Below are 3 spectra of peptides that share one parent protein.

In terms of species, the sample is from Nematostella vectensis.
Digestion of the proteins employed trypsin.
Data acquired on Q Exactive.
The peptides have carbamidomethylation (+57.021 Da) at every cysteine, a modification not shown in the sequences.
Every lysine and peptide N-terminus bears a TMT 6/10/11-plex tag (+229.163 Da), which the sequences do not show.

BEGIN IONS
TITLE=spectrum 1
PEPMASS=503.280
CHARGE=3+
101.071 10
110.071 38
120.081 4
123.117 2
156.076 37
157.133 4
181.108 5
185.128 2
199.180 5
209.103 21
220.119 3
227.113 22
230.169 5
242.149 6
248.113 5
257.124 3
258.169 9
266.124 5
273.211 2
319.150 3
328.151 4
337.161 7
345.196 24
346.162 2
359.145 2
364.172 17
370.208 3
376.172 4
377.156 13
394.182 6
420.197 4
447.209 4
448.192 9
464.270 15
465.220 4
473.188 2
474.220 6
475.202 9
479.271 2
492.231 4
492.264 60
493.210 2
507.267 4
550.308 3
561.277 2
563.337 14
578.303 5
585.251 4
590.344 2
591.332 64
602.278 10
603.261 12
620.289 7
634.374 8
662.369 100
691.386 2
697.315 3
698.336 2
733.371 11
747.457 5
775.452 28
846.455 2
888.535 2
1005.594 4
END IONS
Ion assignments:
- immonium Q, 101.071
- immonium H, 110.071
- immonium F, 120.081
- y1, 156.076
- internal AL-CO, 157.133
- internal AL, 185.128
- y2-H2O, 209.103
- y2, 227.113
- intact tag, 230.169
- internal LQ, 242.149
- internal QQ, 257.124
- internal QH, 266.124
- internal QHA, 337.161
- b1, 345.196
- y3-H2O, 346.162
- y3, 364.172
- internal LQQ, 370.208
- internal QQH, 394.182
- a2, 464.270
- internal QQHA, 465.220
- y4-H2O, 474.220
- y4-NH3, 475.202
- y4, 492.231
- b2, 492.264
- internal LQQH, 507.267
- a3, 563.337
- b3, 591.332
- y5-NH3, 603.261
- y5, 620.289
- a4, 634.374
- b4, 662.369
- y6, 733.371
- a5, 747.457
- b5, 775.452
- y7, 846.455
- b6, 888.535
Best match: DFVALLQQHAH
Assignment confidence: near certain

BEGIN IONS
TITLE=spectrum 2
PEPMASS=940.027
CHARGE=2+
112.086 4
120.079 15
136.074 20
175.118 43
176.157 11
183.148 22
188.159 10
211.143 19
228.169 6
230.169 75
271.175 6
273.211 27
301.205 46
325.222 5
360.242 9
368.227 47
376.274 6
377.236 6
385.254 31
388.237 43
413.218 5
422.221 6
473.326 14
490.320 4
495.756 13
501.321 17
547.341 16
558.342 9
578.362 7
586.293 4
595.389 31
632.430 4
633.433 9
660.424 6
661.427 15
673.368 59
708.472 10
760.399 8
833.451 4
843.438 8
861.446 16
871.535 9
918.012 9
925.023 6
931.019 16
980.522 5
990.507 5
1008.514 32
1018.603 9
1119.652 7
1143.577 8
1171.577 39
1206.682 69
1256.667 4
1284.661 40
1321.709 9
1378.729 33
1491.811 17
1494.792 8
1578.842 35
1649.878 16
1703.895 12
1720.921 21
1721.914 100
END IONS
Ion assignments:
- immonium R-NH3, 112.086
- immonium F, 120.079
- immonium Y, 136.074
- y1, 175.118
- internal LP-CO, 183.148
- internal LP, 211.143
- intact tag, 230.169
- y2-NH3, 271.175
- a1, 273.211
- b1, 301.205
- a2, 360.242
- y3-NH3, 368.227
- y3, 385.254
- b2, 388.237
- a3, 473.326
- b3, 501.321
- b4, 558.342
- y5-NH3, 578.362
- y5, 595.389
- b5, 673.368
- y6, 708.472
- b6, 760.399
- a7, 833.451
- b7-H2O, 843.438
- b7, 861.446
- y7, 871.535
- p-H2O^2, 931.019
- a8, 980.522
- b8-H2O, 990.507
- b8, 1008.514
- y8, 1018.603
- y9, 1119.652
- a9, 1143.577
- b9, 1171.577
- y10, 1206.682
- a10, 1256.667
- b10, 1284.661
- y11, 1321.709
- y12, 1378.729
- y13, 1491.811
- b12, 1494.792
- y14, 1578.842
Best match: ASLGDSTFYLPIPLR
Assignment confidence: near certain

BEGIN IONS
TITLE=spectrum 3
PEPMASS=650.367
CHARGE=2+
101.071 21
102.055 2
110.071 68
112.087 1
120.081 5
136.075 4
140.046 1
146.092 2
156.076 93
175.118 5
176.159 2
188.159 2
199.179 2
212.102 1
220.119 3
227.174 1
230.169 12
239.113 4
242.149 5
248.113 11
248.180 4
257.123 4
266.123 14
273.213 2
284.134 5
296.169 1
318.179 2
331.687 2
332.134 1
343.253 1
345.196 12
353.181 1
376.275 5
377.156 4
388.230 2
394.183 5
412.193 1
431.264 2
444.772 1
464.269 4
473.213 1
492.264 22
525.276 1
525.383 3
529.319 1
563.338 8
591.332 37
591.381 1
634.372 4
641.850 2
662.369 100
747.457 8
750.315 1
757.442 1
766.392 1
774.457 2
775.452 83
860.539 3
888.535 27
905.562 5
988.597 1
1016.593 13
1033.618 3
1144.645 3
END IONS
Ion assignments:
- immonium Q, 101.071
- immonium H, 110.071
- immonium F, 120.081
- y1, 156.076
- internal LL-CO, 199.179
- internal LL, 227.174
- intact tag, 230.169
- internal LQ, 242.149
- internal QQ, 257.123
- y2-H2O, 266.123
- y2, 284.134
- internal FVA, 318.179
- b1, 345.196
- y3-H2O, 394.183
- y3, 412.193
- internal FVAL, 431.264
- a2, 464.269
- b2, 492.264
- y4, 525.276
- a3, 563.338
- b3, 591.332
- a4, 634.372
- p-NH3^2, 641.850
- b4, 662.369
- a5, 747.457
- b5-H2O, 757.442
- b5, 775.452
- a6, 860.539
- b6, 888.535
- a7, 988.597
- b7, 1016.593
- b8, 1144.645
Best match: DFVALLQQH
Assignment confidence: near certain

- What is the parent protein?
  Uncharacterized protein (NEMVEDRAFT_v1g241481, A7RY46).

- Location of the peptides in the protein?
  ASLGDSTFYLPIPLR (162-176), DFVALLQQH (260-268), DFVALLQQHAH (260-270).

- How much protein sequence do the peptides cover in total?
  26 out of 273 residues (10%).